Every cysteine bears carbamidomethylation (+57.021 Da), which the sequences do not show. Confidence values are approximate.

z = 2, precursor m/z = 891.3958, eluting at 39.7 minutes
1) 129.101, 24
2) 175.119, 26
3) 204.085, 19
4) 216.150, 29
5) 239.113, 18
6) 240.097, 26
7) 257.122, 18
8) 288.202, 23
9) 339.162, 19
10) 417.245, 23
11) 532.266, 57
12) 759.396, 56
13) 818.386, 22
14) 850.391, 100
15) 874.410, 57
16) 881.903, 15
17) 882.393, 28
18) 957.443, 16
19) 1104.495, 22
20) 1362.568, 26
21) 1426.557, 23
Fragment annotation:
175.119	y1 +R
288.202	y2 +L
417.245	y3 +E
532.266	y4 +D
759.396	y7 +GGI
874.410	y8 +D
257.122	b2 +QQ
1104.495	y10-CH4SO
239.113	b2-H2O
240.097	b2-NH3
339.162	b3-NH3
882.393	parent-H2O++
Proposed peptide: QQVGSNM[+15.9949]M[+15.9949]DGGIDELR [highly likely, 90%]
Chemical formula: C69H116N22O29S2
Calculated mass: 1780.7720 Da
Precursor error: +2.8 ppm
Share of listed intensity explained: 58%
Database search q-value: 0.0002
Stretches of unproven order: V3-M8, G10-I12

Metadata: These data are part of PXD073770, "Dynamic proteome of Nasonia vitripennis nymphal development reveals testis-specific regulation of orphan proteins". Origin (species): Nasonia vitripennis. Cleaved with trypsin. What were the spectra measured on? Q Exactive HF.